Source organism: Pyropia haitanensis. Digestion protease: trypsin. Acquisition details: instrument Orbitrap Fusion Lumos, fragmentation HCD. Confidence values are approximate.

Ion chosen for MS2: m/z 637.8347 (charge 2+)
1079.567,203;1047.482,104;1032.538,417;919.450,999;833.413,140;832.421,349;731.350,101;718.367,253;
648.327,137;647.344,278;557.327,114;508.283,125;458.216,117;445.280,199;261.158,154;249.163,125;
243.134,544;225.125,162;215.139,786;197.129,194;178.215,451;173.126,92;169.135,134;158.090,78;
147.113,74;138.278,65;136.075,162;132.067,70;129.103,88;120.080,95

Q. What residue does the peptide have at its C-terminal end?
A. Lysine (K).

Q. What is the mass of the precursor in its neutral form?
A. Evaluating 2 × (m/z − 1.00728) gives 1273.655 Da.

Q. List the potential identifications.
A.
1. ELISNASDALNK | secure

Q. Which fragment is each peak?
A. 147.113 is y1 | 261.158 is y2 | 445.280 is y4 | 647.344 is y6 | 718.367 is y7 | 832.421 is y8 | 919.450 is y9 | 1032.538 is y10 | 243.134 is b2 | 129.103 is y1-H2O | 225.125 is b2-H2O | 215.139 is a2